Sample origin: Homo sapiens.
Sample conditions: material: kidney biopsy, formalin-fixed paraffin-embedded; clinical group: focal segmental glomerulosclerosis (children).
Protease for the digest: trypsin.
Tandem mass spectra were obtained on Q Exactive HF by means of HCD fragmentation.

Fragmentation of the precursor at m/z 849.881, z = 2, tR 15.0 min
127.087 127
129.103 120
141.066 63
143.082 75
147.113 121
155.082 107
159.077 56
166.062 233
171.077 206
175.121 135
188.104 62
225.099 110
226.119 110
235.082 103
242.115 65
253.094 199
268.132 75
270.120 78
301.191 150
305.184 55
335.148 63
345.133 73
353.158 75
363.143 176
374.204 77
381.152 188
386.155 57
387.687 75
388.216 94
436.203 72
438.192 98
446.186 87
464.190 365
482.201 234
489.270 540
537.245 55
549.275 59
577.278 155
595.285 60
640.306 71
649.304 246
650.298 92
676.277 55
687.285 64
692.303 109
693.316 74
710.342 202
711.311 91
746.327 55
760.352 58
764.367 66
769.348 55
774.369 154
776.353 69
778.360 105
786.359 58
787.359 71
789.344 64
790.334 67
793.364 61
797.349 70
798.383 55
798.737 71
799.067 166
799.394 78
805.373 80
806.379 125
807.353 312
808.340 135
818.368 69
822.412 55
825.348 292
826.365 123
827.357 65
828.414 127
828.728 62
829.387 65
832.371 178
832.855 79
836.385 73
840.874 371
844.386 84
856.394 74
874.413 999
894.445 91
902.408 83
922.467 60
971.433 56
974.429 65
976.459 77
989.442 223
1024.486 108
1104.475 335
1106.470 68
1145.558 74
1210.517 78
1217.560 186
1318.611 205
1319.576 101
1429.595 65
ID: [Formyl]-HSQTIDDPQC[Carbamidomethyl]PSGTK (confidence 0.90)
Chemical formula: C68H107N21O28S
Protein match: Collagen alpha-1(IV) chain (COL4A1, P02462)
Neutral mass: 1697.747 Da
Matched peaks: 129.103 (y1-H2O+) | 141.066 (int. GT-H2O) | 147.113 (y1+) | 159.077 (int. GT) | 166.062 (b1+) | 225.099 (a2+) | 226.119 (int. PQ) | 235.082 (b2-H2O+) | 242.115 (int. PSG) | 253.094 (b2+) | 305.184 (y3+) | 353.158 (a3+) | 363.143 (b3-H2O+) | 374.204 (y4-H2O+) | 381.152 (b3+) | 386.155 (int. PQC[Carbamidomethyl]) | 464.190 (b4-H2O+) | 482.201 (b4+) | 489.270 (y5+) | 577.278 (b5-H2O+) | 595.285 (b5+) | 649.304 (y6+) | 692.303 (b6-H2O+) | 797.349 (a7+) | 825.348 (b7+) | 840.874 (prec-H2O++) | 856.394 (y8-H2O+) | 874.413 (y8+) | 971.433 (y9-H2O+) | 989.442 (y9+) | 1104.475 (y10+) | 1217.560 (y11+) | 1318.611 (y12+)